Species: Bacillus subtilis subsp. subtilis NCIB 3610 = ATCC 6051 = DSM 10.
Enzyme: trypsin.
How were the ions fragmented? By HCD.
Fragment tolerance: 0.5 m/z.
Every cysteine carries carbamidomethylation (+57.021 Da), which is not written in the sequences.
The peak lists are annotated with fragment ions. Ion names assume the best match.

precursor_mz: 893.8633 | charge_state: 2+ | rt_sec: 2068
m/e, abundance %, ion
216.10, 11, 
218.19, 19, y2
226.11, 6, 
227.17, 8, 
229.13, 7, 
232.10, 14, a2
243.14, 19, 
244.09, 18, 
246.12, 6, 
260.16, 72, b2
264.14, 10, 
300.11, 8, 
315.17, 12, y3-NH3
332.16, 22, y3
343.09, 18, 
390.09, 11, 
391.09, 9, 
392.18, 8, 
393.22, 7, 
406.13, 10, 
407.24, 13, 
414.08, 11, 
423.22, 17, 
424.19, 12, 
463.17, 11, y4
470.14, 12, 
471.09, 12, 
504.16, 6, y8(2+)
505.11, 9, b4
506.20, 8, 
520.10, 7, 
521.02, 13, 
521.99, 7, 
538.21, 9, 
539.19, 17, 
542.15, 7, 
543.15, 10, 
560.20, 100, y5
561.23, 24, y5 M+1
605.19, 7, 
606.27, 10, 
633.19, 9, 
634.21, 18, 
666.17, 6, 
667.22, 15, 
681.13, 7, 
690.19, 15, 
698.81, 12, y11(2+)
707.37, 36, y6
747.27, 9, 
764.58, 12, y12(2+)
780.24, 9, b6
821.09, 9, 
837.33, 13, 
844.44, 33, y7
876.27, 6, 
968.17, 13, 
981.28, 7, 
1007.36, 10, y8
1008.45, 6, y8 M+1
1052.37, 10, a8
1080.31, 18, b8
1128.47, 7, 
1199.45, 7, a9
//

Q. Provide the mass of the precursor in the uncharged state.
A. Taking the proton mass 1.00728 off the m/z and then multiplying by 2 gives 1785.712 Da.

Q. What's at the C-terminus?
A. The residue is lysine (K).

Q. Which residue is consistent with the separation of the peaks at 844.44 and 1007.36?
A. Gap of 162.92 observed, consistent with residue mass 163.06 for tyrosine (Y).

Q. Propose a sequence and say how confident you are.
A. VCMNCDYHFPMNAK (confident)